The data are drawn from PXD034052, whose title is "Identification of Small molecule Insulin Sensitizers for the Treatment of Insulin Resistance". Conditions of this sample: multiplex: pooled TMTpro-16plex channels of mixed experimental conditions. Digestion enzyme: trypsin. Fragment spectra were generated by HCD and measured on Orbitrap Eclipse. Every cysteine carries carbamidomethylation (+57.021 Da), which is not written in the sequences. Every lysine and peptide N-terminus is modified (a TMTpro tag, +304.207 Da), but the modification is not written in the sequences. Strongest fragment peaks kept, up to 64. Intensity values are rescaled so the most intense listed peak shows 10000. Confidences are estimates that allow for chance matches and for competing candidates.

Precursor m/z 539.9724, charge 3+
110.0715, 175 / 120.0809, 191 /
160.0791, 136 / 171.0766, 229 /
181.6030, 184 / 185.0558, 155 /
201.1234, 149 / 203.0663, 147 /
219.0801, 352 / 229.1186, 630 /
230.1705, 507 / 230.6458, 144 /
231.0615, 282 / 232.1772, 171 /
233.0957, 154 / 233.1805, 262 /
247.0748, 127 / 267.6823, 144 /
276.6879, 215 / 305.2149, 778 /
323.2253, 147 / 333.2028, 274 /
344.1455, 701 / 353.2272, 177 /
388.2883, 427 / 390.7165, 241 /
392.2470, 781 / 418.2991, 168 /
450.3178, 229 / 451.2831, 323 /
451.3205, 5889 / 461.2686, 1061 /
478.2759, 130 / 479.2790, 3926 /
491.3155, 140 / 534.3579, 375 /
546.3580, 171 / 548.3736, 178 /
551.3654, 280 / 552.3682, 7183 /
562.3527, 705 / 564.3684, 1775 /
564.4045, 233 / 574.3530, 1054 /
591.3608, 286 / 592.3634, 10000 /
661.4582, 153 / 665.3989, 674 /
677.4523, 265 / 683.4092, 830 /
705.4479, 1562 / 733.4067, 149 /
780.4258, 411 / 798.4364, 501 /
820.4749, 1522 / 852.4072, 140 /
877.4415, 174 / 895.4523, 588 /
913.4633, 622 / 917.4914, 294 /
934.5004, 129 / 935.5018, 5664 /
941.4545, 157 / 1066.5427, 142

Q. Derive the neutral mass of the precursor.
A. 1616.895 Da, which is the difference m/z − 1.00728 multiplied by 3.

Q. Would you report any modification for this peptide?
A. Nope.

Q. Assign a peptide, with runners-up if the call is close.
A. SSLLDDMTK
Reliability: confident

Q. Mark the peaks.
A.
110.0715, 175 none / 120.0809, 191 none /
160.0791, 136 none / 171.0766, 229 none /
181.6030, 184 none / 185.0558, 155 none /
201.1234, 149 int(SL) / 203.0663, 147 int(DD-CO) /
219.0801, 352 int(DM-CO) / 229.1186, 630 int(LD) /
230.1705, 507 none / 230.6458, 144 none /
231.0615, 282 int(DD) / 232.1772, 171 none /
233.0957, 154 int(MT) / 233.1805, 262 none /
247.0748, 127 int(DM) / 267.6823, 144 y2-H2O²⁺ /
276.6879, 215 y2²⁺ / 305.2149, 778 intact tag /
323.2253, 147 none / 333.2028, 274 y3-H2O²⁺ /
344.1455, 701 int(LDD) / 353.2272, 177 none /
388.2883, 427 none / 390.7165, 241 y4-H2O²⁺ /
392.2470, 781 b1 / 418.2991, 168 none /
450.3178, 229 none / 451.2831, 323 a2 /
451.3205, 5889 y1 / 461.2686, 1061 b2-H2O /
478.2759, 130 none / 479.2790, 3926 b2 /
491.3155, 140 none / 534.3579, 375 y2-H2O /
546.3580, 171 none / 548.3736, 178 none /
551.3654, 280 none / 552.3682, 7183 y2 /
562.3527, 705 none / 564.3684, 1775 a3 /
564.4045, 233 none / 574.3530, 1054 b3-H2O /
591.3608, 286 none / 592.3634, 10000 b3 /
661.4582, 153 none / 665.3989, 674 y3-H2O /
677.4523, 265 a4 / 683.4092, 830 y3 /
705.4479, 1562 b4 / 733.4067, 149 none /
780.4258, 411 y4-H2O / 798.4364, 501 y4 /
820.4749, 1522 b5 / 852.4072, 140 none /
877.4415, 174 none / 895.4523, 588 y5-H2O /
913.4633, 622 y5 / 917.4914, 294 b6-H2O /
934.5004, 129 none / 935.5018, 5664 b6 /
941.4545, 157 none / 1066.5427, 142 b7

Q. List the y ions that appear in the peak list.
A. y1, y2, y3, y4 and y5.